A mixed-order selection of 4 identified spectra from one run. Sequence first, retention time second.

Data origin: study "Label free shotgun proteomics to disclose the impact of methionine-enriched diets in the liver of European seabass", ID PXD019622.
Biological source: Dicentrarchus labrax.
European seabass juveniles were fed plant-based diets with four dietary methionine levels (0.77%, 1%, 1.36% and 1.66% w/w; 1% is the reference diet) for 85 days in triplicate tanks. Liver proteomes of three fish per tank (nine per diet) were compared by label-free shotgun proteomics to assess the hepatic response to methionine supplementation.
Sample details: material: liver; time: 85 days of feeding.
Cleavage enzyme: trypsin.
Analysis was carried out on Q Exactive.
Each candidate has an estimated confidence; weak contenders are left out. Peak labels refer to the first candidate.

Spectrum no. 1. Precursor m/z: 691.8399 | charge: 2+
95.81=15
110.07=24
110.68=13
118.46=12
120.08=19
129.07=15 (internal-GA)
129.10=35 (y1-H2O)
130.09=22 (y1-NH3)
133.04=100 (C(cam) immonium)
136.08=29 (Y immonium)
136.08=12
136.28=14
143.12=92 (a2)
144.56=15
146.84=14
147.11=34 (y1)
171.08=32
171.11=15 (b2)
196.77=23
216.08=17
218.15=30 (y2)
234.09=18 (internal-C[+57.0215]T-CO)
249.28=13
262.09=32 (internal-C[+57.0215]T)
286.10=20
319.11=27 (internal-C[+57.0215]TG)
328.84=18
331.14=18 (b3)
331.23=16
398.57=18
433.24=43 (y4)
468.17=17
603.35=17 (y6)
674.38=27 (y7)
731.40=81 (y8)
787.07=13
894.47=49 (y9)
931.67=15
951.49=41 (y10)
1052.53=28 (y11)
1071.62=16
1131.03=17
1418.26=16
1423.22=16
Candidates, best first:
* GIC[+57.0215]TGYGAAVNTAK: 99%
Elution time: 40.2 minutes

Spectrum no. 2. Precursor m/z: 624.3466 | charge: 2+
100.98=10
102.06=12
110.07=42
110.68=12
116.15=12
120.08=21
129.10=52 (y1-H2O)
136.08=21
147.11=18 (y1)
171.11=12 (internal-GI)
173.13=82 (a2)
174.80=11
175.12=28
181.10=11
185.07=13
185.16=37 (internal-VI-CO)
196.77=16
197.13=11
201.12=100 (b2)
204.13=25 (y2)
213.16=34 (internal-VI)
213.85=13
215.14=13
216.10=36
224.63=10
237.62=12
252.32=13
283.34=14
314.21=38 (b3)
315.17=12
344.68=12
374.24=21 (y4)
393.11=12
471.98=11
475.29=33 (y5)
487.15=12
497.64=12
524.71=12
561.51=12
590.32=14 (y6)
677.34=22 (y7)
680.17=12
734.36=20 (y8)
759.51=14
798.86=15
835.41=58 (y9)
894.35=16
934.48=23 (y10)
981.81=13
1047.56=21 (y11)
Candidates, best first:
* TVIVTGSN[+0.9840]TGIGK: 99%
Elution time: 47.8 minutes

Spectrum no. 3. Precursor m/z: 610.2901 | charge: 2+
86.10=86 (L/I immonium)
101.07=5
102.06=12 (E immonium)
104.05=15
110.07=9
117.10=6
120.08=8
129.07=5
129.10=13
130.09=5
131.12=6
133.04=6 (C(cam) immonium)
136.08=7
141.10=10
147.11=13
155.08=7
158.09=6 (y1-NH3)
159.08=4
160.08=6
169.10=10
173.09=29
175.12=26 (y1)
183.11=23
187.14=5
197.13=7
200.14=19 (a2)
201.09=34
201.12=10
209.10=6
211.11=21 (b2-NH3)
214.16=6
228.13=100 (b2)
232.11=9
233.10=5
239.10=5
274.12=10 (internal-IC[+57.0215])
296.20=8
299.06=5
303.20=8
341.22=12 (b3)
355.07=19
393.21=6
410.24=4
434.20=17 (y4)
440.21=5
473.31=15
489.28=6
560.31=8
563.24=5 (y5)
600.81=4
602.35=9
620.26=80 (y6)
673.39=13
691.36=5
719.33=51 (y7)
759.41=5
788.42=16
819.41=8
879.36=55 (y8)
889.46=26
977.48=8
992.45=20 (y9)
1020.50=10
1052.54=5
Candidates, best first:
* LNIC[+57.0215]VGESGDR: 99%
Elution time: 48.3 minutes

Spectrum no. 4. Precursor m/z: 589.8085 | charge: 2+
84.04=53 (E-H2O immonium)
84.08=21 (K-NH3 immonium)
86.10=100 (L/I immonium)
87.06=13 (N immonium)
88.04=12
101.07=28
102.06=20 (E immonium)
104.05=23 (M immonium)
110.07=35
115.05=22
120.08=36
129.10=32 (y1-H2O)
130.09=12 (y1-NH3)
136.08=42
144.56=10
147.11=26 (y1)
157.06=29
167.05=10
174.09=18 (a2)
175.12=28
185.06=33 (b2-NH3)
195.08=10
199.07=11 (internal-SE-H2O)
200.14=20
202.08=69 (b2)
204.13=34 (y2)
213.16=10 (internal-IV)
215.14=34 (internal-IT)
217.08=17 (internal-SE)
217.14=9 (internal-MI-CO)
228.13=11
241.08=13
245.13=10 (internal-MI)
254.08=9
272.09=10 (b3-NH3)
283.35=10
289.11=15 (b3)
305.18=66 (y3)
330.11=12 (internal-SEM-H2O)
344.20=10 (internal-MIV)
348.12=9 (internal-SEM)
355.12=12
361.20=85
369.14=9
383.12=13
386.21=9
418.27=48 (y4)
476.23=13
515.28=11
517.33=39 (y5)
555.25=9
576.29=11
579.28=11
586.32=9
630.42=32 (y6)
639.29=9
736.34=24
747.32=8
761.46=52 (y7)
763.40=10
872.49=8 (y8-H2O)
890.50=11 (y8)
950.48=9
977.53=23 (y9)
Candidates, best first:
* SNSEMIVITGK: 99%
Elution time: 54.7 minutes